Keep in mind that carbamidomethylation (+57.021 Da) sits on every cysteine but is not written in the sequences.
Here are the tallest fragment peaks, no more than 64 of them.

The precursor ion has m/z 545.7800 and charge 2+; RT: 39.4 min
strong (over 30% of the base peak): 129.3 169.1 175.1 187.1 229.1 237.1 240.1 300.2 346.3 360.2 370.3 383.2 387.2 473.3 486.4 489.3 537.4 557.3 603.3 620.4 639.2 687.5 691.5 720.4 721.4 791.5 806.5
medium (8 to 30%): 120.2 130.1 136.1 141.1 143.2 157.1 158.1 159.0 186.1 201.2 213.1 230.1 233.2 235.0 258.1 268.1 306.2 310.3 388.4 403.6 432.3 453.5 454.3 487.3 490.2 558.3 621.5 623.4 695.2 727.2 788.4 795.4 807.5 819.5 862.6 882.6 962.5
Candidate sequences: {"LDAAYAVPDR": "99%"}
Modifications: none
Chemical formula: C48H75N13O16
Mass error: -0.0 ppm
Bonds covered: 8 of 9
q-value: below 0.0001
Protein: Alpha-amylase 3 (MSMEG_3576, A0QY91)
Position in protein: 177-186
Order not shown by the fragments: P8-D9
Fragment annotation:
y1 175.1
y9^2+ 489.3
y5 557.3
y6 720.4
b2 229.1
y3 387.2
y7 791.5
b3 300.2
y4 486.4
y6 isotope 721.4
imm. Y 136.1
y8 862.6
a2 201.2
y5 isotope 558.3
y1-17 158.1
y1-18 157.1

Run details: This one is from Mycolicibacterium smegmatis. Experimental condition: material: whole cells; medium: Middlebrook 7H9; time: mid-exponential phase (OD600 0.8); genotype: wild type. Protease used: trypsin. Run on Orbitrap Fusion. Fragment tolerance: 0.5 m/z.